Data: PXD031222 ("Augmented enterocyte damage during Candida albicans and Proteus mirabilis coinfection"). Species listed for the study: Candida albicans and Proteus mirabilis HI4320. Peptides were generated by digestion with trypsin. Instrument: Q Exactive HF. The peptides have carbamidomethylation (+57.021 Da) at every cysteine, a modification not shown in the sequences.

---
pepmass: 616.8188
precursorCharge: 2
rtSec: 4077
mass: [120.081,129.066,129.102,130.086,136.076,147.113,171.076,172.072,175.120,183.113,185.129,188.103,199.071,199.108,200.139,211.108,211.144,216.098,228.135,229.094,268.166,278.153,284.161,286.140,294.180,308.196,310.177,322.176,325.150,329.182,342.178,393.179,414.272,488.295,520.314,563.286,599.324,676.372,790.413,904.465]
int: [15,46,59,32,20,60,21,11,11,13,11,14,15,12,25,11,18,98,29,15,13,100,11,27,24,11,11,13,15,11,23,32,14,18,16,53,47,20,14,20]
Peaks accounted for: 129.10: y1-H2O, 130.09: y1-NH3, 147.11: y1, 188.10: a2, 199.07: b2-NH3, 200.14: int(NL-CO), 216.10: b2, 228.14: int(NL), 229.09: int(NN), 278.15: y2, 286.14: int(GLD), 329.18: b3, 342.18: int(NLN), 393.18: y3, 563.29: y5, 676.37: y6, 790.41: y7
Shortlist:
1. TNLNNLGLDMK - confident
PTMs: none
Chemical formula: C51H89N15O18S
Theoretical neutral mass: 1231.6231 Da
Mass error: -0.0 ppm
Share of listed intensity explained: 61%
Cleavages seen: 8 of 10
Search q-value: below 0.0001
Protein match: Endoribonuclease (PMI2833, B4EZ73)
Residues: 86-96
Protein's organism: Proteus mirabilis
Precursor neutral mass: 1231.623 Da
Residues whose order the peaks leave open: T1-N2, G7-L8